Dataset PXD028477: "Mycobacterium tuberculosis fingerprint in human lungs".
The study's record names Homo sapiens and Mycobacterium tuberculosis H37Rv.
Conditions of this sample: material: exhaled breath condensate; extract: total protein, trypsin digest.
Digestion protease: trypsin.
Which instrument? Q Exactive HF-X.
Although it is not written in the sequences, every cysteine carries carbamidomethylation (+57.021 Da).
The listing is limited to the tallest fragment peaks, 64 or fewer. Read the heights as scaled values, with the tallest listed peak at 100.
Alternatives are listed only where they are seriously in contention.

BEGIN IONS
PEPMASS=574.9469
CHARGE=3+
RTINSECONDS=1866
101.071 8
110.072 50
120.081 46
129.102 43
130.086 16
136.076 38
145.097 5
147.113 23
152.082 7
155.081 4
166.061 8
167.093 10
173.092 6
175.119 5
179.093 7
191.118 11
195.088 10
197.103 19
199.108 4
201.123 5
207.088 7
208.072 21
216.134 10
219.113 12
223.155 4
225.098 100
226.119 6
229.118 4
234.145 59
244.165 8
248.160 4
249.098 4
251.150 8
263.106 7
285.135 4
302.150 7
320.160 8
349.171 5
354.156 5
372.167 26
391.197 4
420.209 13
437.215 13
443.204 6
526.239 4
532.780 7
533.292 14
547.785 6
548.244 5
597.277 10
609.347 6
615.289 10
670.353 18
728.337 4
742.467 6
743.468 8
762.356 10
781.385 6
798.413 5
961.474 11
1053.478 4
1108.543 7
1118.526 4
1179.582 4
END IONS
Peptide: SHFATAFYQHLADSK
Confidence: near certain, 99%
Other contenders: none found
Modified residues: none | Elemental formula: C79H111N21O23 | Theoretical neutral mass: 1721.8162 Da | Intensity explained: 81% | Bonds covered: 13 of 14 | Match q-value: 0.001 | Peptide ends: one end was not made by the enzyme | Residues the ladder does not order: S1-H2
Fragment matches: 101.071 is immonium Q | 110.072 is immonium H | 120.081 is immonium F | 129.102 is y1-H2O | 130.086 is y1-NH3 | 136.076 is immonium Y | 145.097 is internal AT-CO | 147.113 is y1 | 155.081 is internal AT-H2O | 173.092 is internal AT | 191.118 is internal FA-CO | 197.103 is a2 | 207.088 is b2-H2O | 216.134 is y2-H2O | 219.113 is internal FA | 223.155 is internal HL-CO | 225.098 is b2 | 234.145 is y2 | 251.150 is internal HL | 285.135 is internal HF | 302.150 is internal FAT-H2O | 320.160 is internal FAT | 349.171 is y3 | 354.156 is b3-H2O | 372.167 is b3 | 391.197 is y7-NH3^2+ | 420.209 is y4 | 437.215 is internal HLAD | 443.204 is b4 | 526.239 is b5-H2O | 533.292 is y5 | 597.277 is b6-H2O | 615.289 is b6 | 670.353 is y6 | 762.356 is b7 | 781.385 is y7-NH3 | 798.413 is y7 | 961.474 is y8 | 1053.478 is b9 | 1108.543 is y9 | 1179.582 is y10